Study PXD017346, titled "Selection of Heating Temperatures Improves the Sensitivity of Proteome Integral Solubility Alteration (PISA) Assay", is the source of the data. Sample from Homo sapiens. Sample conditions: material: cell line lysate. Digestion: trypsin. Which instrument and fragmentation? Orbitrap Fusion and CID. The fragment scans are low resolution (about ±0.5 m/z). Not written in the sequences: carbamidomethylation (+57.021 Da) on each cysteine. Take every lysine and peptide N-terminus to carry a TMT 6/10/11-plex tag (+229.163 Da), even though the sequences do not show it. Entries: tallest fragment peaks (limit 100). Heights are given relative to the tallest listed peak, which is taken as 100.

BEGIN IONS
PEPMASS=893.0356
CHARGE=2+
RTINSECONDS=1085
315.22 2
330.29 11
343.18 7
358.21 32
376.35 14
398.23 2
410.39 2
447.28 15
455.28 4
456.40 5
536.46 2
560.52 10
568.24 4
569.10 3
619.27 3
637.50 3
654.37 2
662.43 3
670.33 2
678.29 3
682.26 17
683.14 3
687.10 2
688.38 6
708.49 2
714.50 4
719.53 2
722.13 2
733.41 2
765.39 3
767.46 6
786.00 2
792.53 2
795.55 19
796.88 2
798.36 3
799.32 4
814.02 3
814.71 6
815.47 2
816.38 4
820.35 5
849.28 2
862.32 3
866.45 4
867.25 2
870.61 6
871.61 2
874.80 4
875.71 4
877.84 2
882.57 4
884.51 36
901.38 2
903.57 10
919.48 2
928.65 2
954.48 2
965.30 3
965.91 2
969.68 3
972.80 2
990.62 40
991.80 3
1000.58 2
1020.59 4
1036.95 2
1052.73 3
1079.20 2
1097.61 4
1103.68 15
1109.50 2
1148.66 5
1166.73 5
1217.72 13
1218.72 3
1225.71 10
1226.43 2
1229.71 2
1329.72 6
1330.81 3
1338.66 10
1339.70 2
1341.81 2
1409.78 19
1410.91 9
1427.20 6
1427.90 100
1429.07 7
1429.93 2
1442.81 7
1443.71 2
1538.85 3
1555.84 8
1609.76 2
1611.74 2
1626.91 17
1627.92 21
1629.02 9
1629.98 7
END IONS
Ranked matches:
#1 QPINISSQQLAK (firm)
Modified residues: only the fixed ones; Chemical formula: C73[13C]8H139N19[15N]2O23; Monoisotopic mass: 1784.0562 Da; Explained intensity: 63%; Protein's organism: Homo sapiens; Order not shown by the fragments: none
Fragment annotation: 1427.90 -> y11; 990.62 -> y7; 884.51 -> precursor-H2O++; 358.21 -> b1; 1409.78 -> b11; 795.55 -> b5; 682.26 -> b4; 447.28 -> y2; 1103.68 -> y8; 376.35 -> y1; 1217.72 -> y9; 330.29 -> a1; 1338.66 -> b10; 560.52 -> y3; 903.57 -> y6; 1225.71 -> b9; 1410.91 -> b11 iso1; 1429.07 -> y11 iso1; 767.46 -> a5; 688.38 -> y4; 455.28 -> b2; 714.50 -> y11++; 882.57 -> b6; 568.24 -> b3; 1097.61 -> b8; 991.80 -> y7 iso1; 683.14 -> b4 iso1; 1218.72 -> y9 iso1; 969.68 -> b7; 1339.70 -> b10 iso1